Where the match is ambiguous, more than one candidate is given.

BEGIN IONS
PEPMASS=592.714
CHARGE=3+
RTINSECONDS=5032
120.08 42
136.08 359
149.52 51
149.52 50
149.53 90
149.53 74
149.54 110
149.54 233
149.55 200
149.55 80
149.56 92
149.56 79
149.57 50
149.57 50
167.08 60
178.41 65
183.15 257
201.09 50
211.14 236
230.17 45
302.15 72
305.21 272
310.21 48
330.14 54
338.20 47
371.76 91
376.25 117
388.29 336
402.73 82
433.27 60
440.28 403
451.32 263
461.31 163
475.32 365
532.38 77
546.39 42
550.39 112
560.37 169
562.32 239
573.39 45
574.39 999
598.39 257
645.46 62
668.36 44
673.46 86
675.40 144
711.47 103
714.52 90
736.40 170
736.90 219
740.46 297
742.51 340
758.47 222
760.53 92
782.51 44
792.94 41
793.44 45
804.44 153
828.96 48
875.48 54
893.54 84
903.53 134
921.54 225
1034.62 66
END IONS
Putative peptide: no confident match
Observed mass: 1775.120 Da

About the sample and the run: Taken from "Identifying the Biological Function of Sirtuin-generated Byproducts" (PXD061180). The sample was taken from Homo sapiens. Sample details: strain: HCT116; material: cell lysate; extract: soluble fraction after 48-58 °C heat gradient; multiplexed treatments: water control, O-acetyl-ADP-ribose, ADP-ribose, nicotinamide, NAD, AMP (1 mM each). Proteins were cut into peptides with trypsin. The peptide ions were fragmented by HCD; the mass spectrometer was Orbitrap Fusion Lumos.